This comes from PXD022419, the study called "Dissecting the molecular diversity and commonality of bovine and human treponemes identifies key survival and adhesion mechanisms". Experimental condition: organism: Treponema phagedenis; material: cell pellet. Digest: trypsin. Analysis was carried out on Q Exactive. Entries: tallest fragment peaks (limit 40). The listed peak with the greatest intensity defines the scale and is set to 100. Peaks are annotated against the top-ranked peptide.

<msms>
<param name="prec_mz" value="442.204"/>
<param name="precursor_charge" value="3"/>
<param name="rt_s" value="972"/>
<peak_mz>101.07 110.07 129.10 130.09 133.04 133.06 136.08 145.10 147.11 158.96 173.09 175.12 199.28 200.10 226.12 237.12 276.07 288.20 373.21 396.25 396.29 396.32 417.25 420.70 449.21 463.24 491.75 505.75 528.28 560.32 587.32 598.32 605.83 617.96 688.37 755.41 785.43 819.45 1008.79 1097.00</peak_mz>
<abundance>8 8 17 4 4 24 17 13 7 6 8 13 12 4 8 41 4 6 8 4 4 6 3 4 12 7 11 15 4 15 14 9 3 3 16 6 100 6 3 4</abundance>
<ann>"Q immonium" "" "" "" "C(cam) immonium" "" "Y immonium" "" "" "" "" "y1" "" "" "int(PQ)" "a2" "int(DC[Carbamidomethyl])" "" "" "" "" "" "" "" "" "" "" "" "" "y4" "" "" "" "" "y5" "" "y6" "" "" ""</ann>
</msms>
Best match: TYDC[Carbamidomethyl]PQEQKR (confidence 90%)
Modifications: carbamidomethylation on C4
Elemental formula: C54H85N17O20S
Matched intensity: 49%
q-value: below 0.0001
Protein match: DUF4097 domain-containing protein (FUT82_13025, A0AAE6IUY7)